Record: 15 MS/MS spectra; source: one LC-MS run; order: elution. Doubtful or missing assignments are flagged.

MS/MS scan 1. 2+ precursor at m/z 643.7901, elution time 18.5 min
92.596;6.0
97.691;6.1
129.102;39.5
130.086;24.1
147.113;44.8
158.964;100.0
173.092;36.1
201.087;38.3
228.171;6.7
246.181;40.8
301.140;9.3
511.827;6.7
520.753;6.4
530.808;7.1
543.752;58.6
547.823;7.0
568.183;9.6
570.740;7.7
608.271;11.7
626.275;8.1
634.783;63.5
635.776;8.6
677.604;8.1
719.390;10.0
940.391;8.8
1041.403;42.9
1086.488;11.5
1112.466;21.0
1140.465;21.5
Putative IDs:
#1 AETEDKESEVK with a sodium ion in place of a proton (+21.982 Da); the site is not settled [probable, 90%]
Peak labels:
92.596;6.0 "?"
97.691;6.1 "?"
129.102;39.5 "y1-18"
130.086;24.1 "y1-17"
147.113;44.8 "y1"
158.964;100.0 "?"
173.092;36.1 "a2"
201.087;38.3 "b2"
228.171;6.7 "y2-18"
246.181;40.8 "y2"
301.140;9.3 "?"
511.827;6.7 "?"
520.753;6.4 "?"
530.808;7.1 "?"
543.752;58.6 "y9^2"
547.823;7.0 "?"
568.183;9.6 "b5"
570.740;7.7 "b10^2"
608.271;11.7 "y10^2"
626.275;8.1 "?"
634.783;63.5 "precursor-18^2"
635.776;8.6 "?"
677.604;8.1 "?"
719.390;10.0 "y6"
940.391;8.8 "?"
1041.403;42.9 "b9"
1086.488;11.5 "y9"
1112.466;21.0 "a10"
1140.465;21.5 "b10"

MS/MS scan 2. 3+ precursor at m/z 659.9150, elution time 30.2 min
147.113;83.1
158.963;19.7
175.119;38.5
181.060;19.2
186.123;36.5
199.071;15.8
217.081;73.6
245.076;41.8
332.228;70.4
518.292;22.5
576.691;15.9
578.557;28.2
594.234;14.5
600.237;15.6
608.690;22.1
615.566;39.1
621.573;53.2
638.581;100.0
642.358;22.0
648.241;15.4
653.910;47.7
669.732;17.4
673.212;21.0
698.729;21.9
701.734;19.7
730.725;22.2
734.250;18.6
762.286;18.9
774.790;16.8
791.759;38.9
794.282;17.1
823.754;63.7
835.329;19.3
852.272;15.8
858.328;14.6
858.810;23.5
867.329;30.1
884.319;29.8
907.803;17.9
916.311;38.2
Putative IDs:
#1 DEGQAEATNM(+15.99)DEDADGKK + a calcium ion in place of two protons (+37.947 Da) (site open) [uncertain, 40%]
#2 none of these [uncertain, 60%]
Peak labels:
147.113;83.1 "y1"
158.963;19.7 "?"
175.119;38.5 "?"
181.060;19.2 "?"
186.123;36.5 "?"
199.071;15.8 "?"
217.081;73.6 "a2"
245.076;41.8 "b2"
332.228;70.4 "y3"
518.292;22.5 "y5"
576.691;15.9 "?"
578.557;28.2 "y16^3"
594.234;14.5 "?"
600.237;15.6 "?"
608.690;22.1 "?"
615.566;39.1 "?"
621.573;53.2 "y17^3"
638.581;100.0 "precursor-64^3"
642.358;22.0 "?"
648.241;15.4 "?"
653.910;47.7 "precursor-18^3"
669.732;17.4 "?"
673.212;21.0 "?"
698.729;21.9 "?"
701.734;19.7 "?"
730.725;22.2 "?"
734.250;18.6 "?"
762.286;18.9 "?"
774.790;16.8 "y14^2"
791.759;38.9 "?"
794.282;17.1 "?"
823.754;63.7 "?"
835.329;19.3 "y16-64^2"
852.272;15.8 "?"
858.328;14.6 "y16-18^2"
858.810;23.5 "y16-17^2"
867.329;30.1 "y16^2"
884.319;29.8 "?"
907.803;17.9 "b17-17^2"
916.311;38.2 "b17^2"

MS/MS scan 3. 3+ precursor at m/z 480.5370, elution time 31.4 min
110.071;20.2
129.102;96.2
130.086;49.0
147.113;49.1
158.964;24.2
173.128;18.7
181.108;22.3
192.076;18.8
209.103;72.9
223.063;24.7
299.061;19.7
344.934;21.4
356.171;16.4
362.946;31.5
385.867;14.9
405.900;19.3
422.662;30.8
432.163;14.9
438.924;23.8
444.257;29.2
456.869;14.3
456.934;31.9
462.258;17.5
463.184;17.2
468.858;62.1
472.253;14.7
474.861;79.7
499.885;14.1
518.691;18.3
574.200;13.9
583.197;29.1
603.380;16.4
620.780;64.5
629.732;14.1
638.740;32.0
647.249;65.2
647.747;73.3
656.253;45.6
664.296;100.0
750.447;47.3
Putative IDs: no confident match

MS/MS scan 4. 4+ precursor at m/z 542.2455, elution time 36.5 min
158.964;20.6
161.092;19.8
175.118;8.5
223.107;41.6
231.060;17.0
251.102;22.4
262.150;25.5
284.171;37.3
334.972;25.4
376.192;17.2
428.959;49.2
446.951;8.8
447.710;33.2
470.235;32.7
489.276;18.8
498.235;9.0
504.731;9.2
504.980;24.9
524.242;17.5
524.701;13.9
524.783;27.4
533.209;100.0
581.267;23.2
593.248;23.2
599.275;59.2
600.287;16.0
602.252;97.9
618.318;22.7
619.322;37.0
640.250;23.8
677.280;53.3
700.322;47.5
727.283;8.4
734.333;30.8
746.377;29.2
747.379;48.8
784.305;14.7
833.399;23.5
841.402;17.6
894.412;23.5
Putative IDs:
#1 DDEK(+162.05)ETKETDITEADHK [outside chance, 20%]
#2 DDEKETK(+162.05)ETDITEADHK [outside chance, 10%]
#3 none of these [favoured, 70%]
Peak labels (first sequence):
158.964;20.6 "?"
161.092;19.8 "?"
175.118;8.5 "?"
223.107;41.6 "?"
231.060;17.0 "b2"
251.102;22.4 "?"
262.150;25.5 "?"
284.171;37.3 "y2"
334.972;25.4 "?"
376.192;17.2 "?"
428.959;49.2 "?"
446.951;8.8 "?"
447.710;33.2 "?"
470.235;32.7 "y4"
489.276;18.8 "?"
498.235;9.0 "?"
504.731;9.2 "?"
504.980;24.9 "?"
524.242;17.5 "?"
524.701;13.9 "?"
524.783;27.4 "?"
533.209;100.0 "?"
581.267;23.2 "y5-18"
593.248;23.2 "?"
599.275;59.2 "y5"
600.287;16.0 "?"
602.252;97.9 "?"
618.318;22.7 "?"
619.322;37.0 "?"
640.250;23.8 "?"
677.280;53.3 "b10^2"
700.322;47.5 "y6"
727.283;8.4 "?"
734.333;30.8 "?"
746.377;29.2 "?"
747.379;48.8 "?"
784.305;14.7 "?"
833.399;23.5 "?"
841.402;17.6 "?"
894.412;23.5 "?"

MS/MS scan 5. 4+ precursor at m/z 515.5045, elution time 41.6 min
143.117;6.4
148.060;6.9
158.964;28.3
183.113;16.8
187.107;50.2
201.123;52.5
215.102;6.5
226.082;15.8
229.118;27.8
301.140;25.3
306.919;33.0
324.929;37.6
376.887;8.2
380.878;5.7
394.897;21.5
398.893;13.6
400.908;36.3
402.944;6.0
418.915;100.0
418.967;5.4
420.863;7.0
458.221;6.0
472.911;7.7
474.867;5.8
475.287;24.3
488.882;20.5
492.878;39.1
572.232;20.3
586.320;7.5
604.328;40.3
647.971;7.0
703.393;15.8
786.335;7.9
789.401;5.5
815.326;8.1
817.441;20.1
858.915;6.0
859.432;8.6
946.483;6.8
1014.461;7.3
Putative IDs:
#1 VENGDENKQVENVEGK(+14.02)EK [outside chance, 20%]
#2 VENGDENKQVENVEGKE(+14.02)K [outside chance, 15%]
#3 none of these [favoured, 65%]
Peak labels (first sequence):
143.117;6.4 "?"
148.060;6.9 "?"
158.964;28.3 "?"
183.113;16.8 "?"
187.107;50.2 "?"
201.123;52.5 "a2"
215.102;6.5 "?"
226.082;15.8 "?"
229.118;27.8 "b2"
301.140;25.3 "?"
306.919;33.0 "?"
324.929;37.6 "?"
376.887;8.2 "?"
380.878;5.7 "?"
394.897;21.5 "?"
398.893;13.6 "?"
400.908;36.3 "?"
402.944;6.0 "?"
418.915;100.0 "?"
418.967;5.4 "?"
420.863;7.0 "?"
458.221;6.0 "int(EGK(+14.02)E)"
472.911;7.7 "?"
474.867;5.8 "?"
475.287;24.3 "y4"
488.882;20.5 "?"
492.878;39.1 "?"
572.232;20.3 "?"
586.320;7.5 "y5-18"
604.328;40.3 "y5"
647.971;7.0 "?"
703.393;15.8 "y6"
786.335;7.9 "?"
789.401;5.5 "?"
815.326;8.1 "?"
817.441;20.1 "y7"
858.915;6.0 "y15^2"
859.432;8.6 "?"
946.483;6.8 "y8"
1014.461;7.3 "b9"

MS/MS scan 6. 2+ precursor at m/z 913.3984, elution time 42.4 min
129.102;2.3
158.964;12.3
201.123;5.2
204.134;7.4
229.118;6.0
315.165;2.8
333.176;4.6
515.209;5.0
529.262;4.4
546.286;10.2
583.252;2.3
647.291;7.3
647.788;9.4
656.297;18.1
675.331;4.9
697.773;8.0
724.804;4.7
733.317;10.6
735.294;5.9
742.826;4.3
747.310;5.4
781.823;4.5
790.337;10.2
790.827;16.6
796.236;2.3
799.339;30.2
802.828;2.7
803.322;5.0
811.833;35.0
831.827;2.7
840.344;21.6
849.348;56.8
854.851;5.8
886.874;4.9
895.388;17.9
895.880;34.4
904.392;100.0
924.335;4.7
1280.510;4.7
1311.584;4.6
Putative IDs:
#1 VENGDENKQVENVEGK + a calcium ion in place of two protons (+37.947 Da) (site open) [probable, 90%]
Peak labels:
129.102;2.3 "y1-18"
158.964;12.3 "?"
201.123;5.2 "a2"
204.134;7.4 "y2"
229.118;6.0 "b2"
315.165;2.8 "a3"
333.176;4.6 "y3"
515.209;5.0 "b5"
529.262;4.4 "y5-17"
546.286;10.2 "y5"
583.252;2.3 "?"
647.291;7.3 "y11-18^2"
647.788;9.4 "y11-17^2"
656.297;18.1 "y11^2"
675.331;4.9 "y6"
697.773;8.0 "b12^2"
724.804;4.7 "?"
733.317;10.6 "y13-18^2"
735.294;5.9 "?"
742.826;4.3 "?"
747.310;5.4 "b13^2"
781.823;4.5 "?"
790.337;10.2 "y14-18^2"
790.827;16.6 "y14-17^2"
796.236;2.3 "b7"
799.339;30.2 "y14^2"
802.828;2.7 "b14-18^2"
803.322;5.0 "b14-17^2"
811.833;35.0 "b14^2"
831.827;2.7 "b15-17^2"
840.344;21.6 "b15^2"
849.348;56.8 "?"
854.851;5.8 "y15-18^2"
886.874;4.9 "?"
895.388;17.9 "?"
895.880;34.4 "?"
904.392;100.0 "precursor-18^2"
924.335;4.7 "b8"
1280.510;4.7 "b11"
1311.584;4.6 "y11"

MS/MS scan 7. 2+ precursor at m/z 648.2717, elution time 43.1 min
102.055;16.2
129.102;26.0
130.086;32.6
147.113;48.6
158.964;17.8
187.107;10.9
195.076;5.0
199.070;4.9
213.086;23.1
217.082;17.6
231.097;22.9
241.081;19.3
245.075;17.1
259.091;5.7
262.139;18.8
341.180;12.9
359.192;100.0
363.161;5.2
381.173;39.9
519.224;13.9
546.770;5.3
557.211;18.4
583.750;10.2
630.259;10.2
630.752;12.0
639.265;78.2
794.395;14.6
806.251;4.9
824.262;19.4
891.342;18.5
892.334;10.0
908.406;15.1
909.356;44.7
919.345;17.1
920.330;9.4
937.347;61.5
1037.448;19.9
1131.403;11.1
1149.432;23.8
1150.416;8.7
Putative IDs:
#1 EEENENGIPDK with a sodium ion in place of a proton (+21.982 Da) (unlocalised) [probable, 90%]
Peak labels:
102.055;16.2 "a1"
129.102;26.0 "y1-18"
130.086;32.6 "y1-17"
147.113;48.6 "y1"
158.964;17.8 "?"
187.107;10.9 "?"
195.076;5.0 "?"
199.070;4.9 "?"
213.086;23.1 "int(PD)"
217.082;17.6 "?"
231.097;22.9 "a2"
241.081;19.3 "b2-18"
245.075;17.1 "?"
259.091;5.7 "b2"
262.139;18.8 "y2"
341.180;12.9 "y3-18"
359.192;100.0 "y3"
363.161;5.2 "?"
381.173;39.9 "?"
519.224;13.9 "y9^2"
546.770;5.3 "?"
557.211;18.4 "?"
583.750;10.2 "y10^2"
630.259;10.2 "?"
630.752;12.0 "?"
639.265;78.2 "precursor-18^2"
794.395;14.6 "?"
806.251;4.9 "b7-18"
824.262;19.4 "b7"
891.342;18.5 "?"
892.334;10.0 "?"
908.406;15.1 "?"
909.356;44.7 "a8"
919.345;17.1 "b8-18"
920.330;9.4 "b8-17"
937.347;61.5 "b8"
1037.448;19.9 "y9"
1131.403;11.1 "?"
1149.432;23.8 "b10"
1150.416;8.7 "?"

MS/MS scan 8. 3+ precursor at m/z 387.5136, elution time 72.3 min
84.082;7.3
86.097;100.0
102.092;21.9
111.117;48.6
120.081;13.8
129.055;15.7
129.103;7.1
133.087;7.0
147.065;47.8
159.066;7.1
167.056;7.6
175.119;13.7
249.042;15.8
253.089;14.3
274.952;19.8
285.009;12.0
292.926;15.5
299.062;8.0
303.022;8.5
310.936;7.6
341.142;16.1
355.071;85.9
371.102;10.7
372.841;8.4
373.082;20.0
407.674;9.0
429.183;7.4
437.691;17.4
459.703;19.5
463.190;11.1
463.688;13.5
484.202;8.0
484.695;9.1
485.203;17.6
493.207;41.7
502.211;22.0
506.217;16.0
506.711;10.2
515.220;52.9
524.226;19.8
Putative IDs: not identified

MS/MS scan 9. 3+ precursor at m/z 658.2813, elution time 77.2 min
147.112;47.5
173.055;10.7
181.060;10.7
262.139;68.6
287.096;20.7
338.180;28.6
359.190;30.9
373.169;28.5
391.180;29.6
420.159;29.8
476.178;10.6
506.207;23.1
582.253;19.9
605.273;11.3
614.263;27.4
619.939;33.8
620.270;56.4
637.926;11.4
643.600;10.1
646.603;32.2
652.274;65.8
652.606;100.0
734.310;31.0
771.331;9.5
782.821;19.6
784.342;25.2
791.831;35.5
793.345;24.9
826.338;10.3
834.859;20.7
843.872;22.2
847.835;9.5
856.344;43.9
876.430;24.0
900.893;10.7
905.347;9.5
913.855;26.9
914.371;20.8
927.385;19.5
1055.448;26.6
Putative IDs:
#1 DGNTGDIKEEGTLVDEDK with a calcium ion in place of two protons (+37.947 Da); the site is not settled [probable, 90%]
Peak labels:
147.112;47.5 "y1"
173.055;10.7 "b2"
181.060;10.7 "?"
262.139;68.6 "y2"
287.096;20.7 "b3"
338.180;28.6 "?"
359.190;30.9 "?"
373.169;28.5 "y3-18"
391.180;29.6 "y3"
420.159;29.8 "?"
476.178;10.6 "b9-17^2"
506.207;23.1 "y4"
582.253;19.9 "?"
605.273;11.3 "y5"
614.263;27.4 "?"
619.939;33.8 "y17^3"
620.270;56.4 "y17^3 isotope"
637.926;11.4 "?"
643.600;10.1 "?"
646.603;32.2 "?"
652.274;65.8 "precursor-18^3"
652.606;100.0 "precursor-17^3"
734.310;31.0 "b14^2"
771.331;9.5 "?"
782.821;19.6 "b15-18^2"
784.342;25.2 "b8-17"
791.831;35.5 "b15^2"
793.345;24.9 "y14^2"
826.338;10.3 "?"
834.859;20.7 "y15-18^2"
843.872;22.2 "y15^2"
847.835;9.5 "b16-17^2"
856.344;43.9 "b16^2"
876.430;24.0 "y8"
900.893;10.7 "y16^2"
905.347;9.5 "b17-17^2"
913.855;26.9 "b17^2"
914.371;20.8 "?"
927.385;19.5 "?"
1055.448;26.6 "?"

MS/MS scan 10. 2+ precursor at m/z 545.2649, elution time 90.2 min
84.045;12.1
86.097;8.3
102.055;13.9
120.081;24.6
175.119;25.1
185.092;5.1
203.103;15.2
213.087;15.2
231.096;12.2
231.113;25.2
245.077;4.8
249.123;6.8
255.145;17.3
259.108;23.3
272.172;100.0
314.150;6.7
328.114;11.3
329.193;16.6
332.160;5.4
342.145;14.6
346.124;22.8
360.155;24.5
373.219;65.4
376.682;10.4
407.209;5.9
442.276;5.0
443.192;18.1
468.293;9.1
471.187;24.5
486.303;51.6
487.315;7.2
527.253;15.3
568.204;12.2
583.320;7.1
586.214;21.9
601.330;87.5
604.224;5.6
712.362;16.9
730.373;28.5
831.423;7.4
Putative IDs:
#1 E(-18.01)FTEDLTPR [uncertain, 50%]
#2 EFT(-18.01)EDLTPR [outside chance, 35%]
#3 none of these [outside chance, 15%]
Peak labels (first sequence):
84.045;12.1 "a1"
86.097;8.3 "immonium L/I"
102.055;13.9 "immonium E"
120.081;24.6 "immonium F"
175.119;25.1 "y1"
185.092;5.1 "?"
203.103;15.2 "int(TE-28)"
213.087;15.2 "int(TE-18)"
231.096;12.2 "int(TE)"
231.113;25.2 "a2"
245.077;4.8 "int(ED)"
249.123;6.8 "int(FT)"
255.145;17.3 "y2-17"
259.108;23.3 "b2"
272.172;100.0 "y2"
314.150;6.7 "?"
328.114;11.3 "int(TED-18)"
329.193;16.6 "?"
332.160;5.4 "a3"
342.145;14.6 "b3-18"
346.124;22.8 "int(TED)"
360.155;24.5 "b3"
373.219;65.4 "y3"
376.682;10.4 "?"
407.209;5.9 "y7-18^2"
442.276;5.0 "?"
443.192;18.1 "?"
468.293;9.1 "y4-18"
471.187;24.5 "b4-18"
486.303;51.6 "y4"
487.315;7.2 "?"
527.253;15.3 "?"
568.204;12.2 "?"
583.320;7.1 "y5-18"
586.214;21.9 "b5-18"
601.330;87.5 "y5"
604.224;5.6 "b5"
712.362;16.9 "y6-18"
730.373;28.5 "y6"
831.423;7.4 "y7"

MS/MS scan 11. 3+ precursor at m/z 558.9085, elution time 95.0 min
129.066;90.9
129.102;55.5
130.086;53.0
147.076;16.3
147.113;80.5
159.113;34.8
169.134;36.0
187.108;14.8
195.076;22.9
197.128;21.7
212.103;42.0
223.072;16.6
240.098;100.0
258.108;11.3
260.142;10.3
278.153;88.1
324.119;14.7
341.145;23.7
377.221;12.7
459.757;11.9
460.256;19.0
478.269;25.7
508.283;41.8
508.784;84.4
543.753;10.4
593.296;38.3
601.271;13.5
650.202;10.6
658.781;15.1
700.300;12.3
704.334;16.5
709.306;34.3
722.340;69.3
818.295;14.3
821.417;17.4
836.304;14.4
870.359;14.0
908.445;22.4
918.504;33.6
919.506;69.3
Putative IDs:
#1 EQTDDGVSVEDTVMK plus a sodium ion in place of a proton (+21.982 Da), site not determined [probable, 90%]
Peak labels:
129.066;90.9 "?"
129.102;55.5 "y1-18"
130.086;53.0 "y1-17"
147.076;16.3 "?"
147.113;80.5 "y1"
159.113;34.8 "int(VS-28)"
169.134;36.0 "?"
187.108;14.8 "int(VS)"
195.076;22.9 "?"
197.128;21.7 "?"
212.103;42.0 "?"
223.072;16.6 "?"
240.098;100.0 "b2-18"
258.108;11.3 "b2"
260.142;10.3 "y2-18"
278.153;88.1 "y2"
324.119;14.7 "?"
341.145;23.7 "b3-18"
377.221;12.7 "y3"
459.757;11.9 "?"
460.256;19.0 "y4-18"
478.269;25.7 "y4"
508.283;41.8 "?"
508.784;84.4 "?"
543.753;10.4 "?"
593.296;38.3 "y5"
601.271;13.5 "y11^2"
650.202;10.6 "b6-18"
658.781;15.1 "y12^2"
700.300;12.3 "y13-18^2"
704.334;16.5 "y6-18"
709.306;34.3 "y13^2"
722.340;69.3 "y6"
818.295;14.3 "?"
821.417;17.4 "?"
836.304;14.4 "b8-18"
870.359;14.0 "?"
908.445;22.4 "y8"
918.504;33.6 "?"
919.506;69.3 "?"

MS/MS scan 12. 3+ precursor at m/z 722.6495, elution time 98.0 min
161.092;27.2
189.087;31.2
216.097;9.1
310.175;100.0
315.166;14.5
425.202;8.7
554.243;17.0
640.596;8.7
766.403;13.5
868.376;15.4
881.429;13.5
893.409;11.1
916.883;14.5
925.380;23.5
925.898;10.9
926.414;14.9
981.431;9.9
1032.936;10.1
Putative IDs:
#1 TSQNSELNNM(+15.99)QDLVEDYK and a sodium ion in place of a proton (+21.982 Da), position not fixed by the fragments [probable, 90%]
Peak labels:
161.092;27.2 "a2"
189.087;31.2 "b2"
216.097;9.1 "int(SQ)"
310.175;100.0 "y2"
315.166;14.5 "?"
425.202;8.7 "y3"
554.243;17.0 "y4"
640.596;8.7 "?"
766.403;13.5 "y6"
868.376;15.4 "y14^2"
881.429;13.5 "y7"
893.409;11.1 "?"
916.883;14.5 "y15-17^2"
925.380;23.5 "?"
925.898;10.9 "?"
926.414;14.9 "?"
981.431;9.9 "?"
1032.936;10.1 "y17^2"

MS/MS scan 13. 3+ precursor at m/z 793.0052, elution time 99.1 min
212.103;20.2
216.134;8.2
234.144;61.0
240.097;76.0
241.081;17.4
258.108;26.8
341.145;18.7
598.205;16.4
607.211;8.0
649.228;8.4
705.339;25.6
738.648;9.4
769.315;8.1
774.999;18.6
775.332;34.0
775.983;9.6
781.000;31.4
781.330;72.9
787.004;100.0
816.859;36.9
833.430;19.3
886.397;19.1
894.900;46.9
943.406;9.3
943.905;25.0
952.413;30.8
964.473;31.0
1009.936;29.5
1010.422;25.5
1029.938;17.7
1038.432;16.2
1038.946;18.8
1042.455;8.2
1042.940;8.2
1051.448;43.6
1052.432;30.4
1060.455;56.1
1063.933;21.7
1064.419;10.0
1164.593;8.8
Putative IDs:
#1 EQTDDGVSVEDTVMKENVESK and a calcium ion in place of two protons (+37.947 Da), position not fixed by the fragments [probable, 90%]
Peak labels:
212.103;20.2 "?"
216.134;8.2 "y2-18"
234.144;61.0 "y2"
240.097;76.0 "b2-18"
241.081;17.4 "b2-17"
258.108;26.8 "b2"
341.145;18.7 "b3-18"
598.205;16.4 "?"
607.211;8.0 "?"
649.228;8.4 "?"
705.339;25.6 "y6"
738.648;9.4 "?"
769.315;8.1 "?"
774.999;18.6 "?"
775.332;34.0 "?"
775.983;9.6 "?"
781.000;31.4 "?"
781.330;72.9 "?"
787.004;100.0 "precursor-18^3"
816.859;36.9 "y14^2"
833.430;19.3 "y7"
886.397;19.1 "y16-17^2"
894.900;46.9 "y16^2"
943.406;9.3 "y17-18^2"
943.905;25.0 "y17-17^2"
952.413;30.8 "y17^2"
964.473;31.0 "y8"
1009.936;29.5 "y18^2"
1010.422;25.5 "?"
1029.938;17.7 "?"
1038.432;16.2 "?"
1038.946;18.8 "?"
1042.455;8.2 "?"
1042.940;8.2 "?"
1051.448;43.6 "y19-18^2"
1052.432;30.4 "?"
1060.455;56.1 "?"
1063.933;21.7 "b19-17^2"
1064.419;10.0 "?"
1164.593;8.8 "y10"

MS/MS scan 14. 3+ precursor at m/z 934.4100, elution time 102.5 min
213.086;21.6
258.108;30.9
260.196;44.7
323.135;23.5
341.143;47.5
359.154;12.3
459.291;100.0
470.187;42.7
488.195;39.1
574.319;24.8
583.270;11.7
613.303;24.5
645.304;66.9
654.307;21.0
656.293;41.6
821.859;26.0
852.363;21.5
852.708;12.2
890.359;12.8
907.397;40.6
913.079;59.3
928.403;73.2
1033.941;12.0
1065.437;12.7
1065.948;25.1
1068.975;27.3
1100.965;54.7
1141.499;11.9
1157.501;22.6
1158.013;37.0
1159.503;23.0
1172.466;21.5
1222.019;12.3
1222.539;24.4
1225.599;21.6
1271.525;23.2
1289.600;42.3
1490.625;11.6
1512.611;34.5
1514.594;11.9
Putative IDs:
#1 ETQELAKDEDMAEPDNM(+15.99)EIDAQIK with a sodium ion in place of a proton (+21.982 Da) (unlocalised) [uncertain, 40%]
#2 none of these [uncertain, 60%]
Peak labels:
213.086;21.6 "b2-18"
258.108;30.9 "int(QE)"
260.196;44.7 "y2"
323.135;23.5 "?"
341.143;47.5 "b3-18"
359.154;12.3 "b3"
459.291;100.0 "y4"
470.187;42.7 "b4-18"
488.195;39.1 "b4"
574.319;24.8 "y5"
583.270;11.7 "b5-18"
613.303;24.5 "y11-64^2"
645.304;66.9 "y11^2"
654.307;21.0 "b6-18"
656.293;41.6 "?"
821.859;26.0 "y14^2"
852.363;21.5 "?"
852.708;12.2 "?"
890.359;12.8 "?"
907.397;40.6 "?"
913.079;59.3 "?"
928.403;73.2 "precursor-18^3"
1033.941;12.0 "?"
1065.437;12.7 "y18^2"
1065.948;25.1 "?"
1068.975;27.3 "?"
1100.965;54.7 "y19^2"
1141.499;11.9 "b10-18"
1157.501;22.6 "y20^2"
1158.013;37.0 "?"
1159.503;23.0 "b10"
1172.466;21.5 "?"
1222.019;12.3 "y21^2"
1222.539;24.4 "?"
1225.599;21.6 "y11-64"
1271.525;23.2 "b22^2"
1289.600;42.3 "y11"
1490.625;11.6 "?"
1512.611;34.5 "b13"
1514.594;11.9 "?"

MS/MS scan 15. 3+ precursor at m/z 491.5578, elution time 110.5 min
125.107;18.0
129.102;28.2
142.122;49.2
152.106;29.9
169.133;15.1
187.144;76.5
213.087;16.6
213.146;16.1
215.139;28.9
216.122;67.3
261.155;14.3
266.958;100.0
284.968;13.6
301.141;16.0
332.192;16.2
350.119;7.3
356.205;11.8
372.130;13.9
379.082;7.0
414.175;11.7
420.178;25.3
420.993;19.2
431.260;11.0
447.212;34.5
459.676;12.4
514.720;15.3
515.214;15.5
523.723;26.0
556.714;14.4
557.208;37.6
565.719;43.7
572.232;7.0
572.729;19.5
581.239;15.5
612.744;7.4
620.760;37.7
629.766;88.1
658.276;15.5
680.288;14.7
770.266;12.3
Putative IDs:
#1 LTPDYDALDVANK + a calcium ion in place of two protons (+37.947 Da) (site open) [probable, 90%]
Peak labels:
125.107;18.0 "?"
129.102;28.2 "y1-18"
142.122;49.2 "?"
152.106;29.9 "?"
169.133;15.1 "?"
187.144;76.5 "a2"
213.087;16.6 "?"
213.146;16.1 "?"
215.139;28.9 "b2"
216.122;67.3 "?"
261.155;14.3 "y2"
266.958;100.0 "?"
284.968;13.6 "?"
301.141;16.0 "?"
332.192;16.2 "y3"
350.119;7.3 "?"
356.205;11.8 "?"
372.130;13.9 "?"
379.082;7.0 "?"
414.175;11.7 "?"
420.178;25.3 "y11^3"
420.993;19.2 "?"
431.260;11.0 "y4"
447.212;34.5 "?"
459.676;12.4 "?"
514.720;15.3 "y9-18^2"
515.214;15.5 "y9-17^2"
523.723;26.0 "y9^2"
556.714;14.4 "?"
557.208;37.6 "?"
565.719;43.7 "?"
572.232;7.0 "y10-18^2"
572.729;19.5 "y10-17^2"
581.239;15.5 "y10^2"
612.744;7.4 "?"
620.760;37.7 "y11-18^2"
629.766;88.1 "y11^2"
658.276;15.5 "?"
680.288;14.7 "y12^2"
770.266;12.3 "?"

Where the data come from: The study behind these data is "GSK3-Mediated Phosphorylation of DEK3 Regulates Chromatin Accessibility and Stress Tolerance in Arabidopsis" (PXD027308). This sample is of Arabidopsis thaliana origin. Proteins were cut into peptides with trypsin. The mass spectrometer used was Q Exactive, with HCD as the fragmentation method.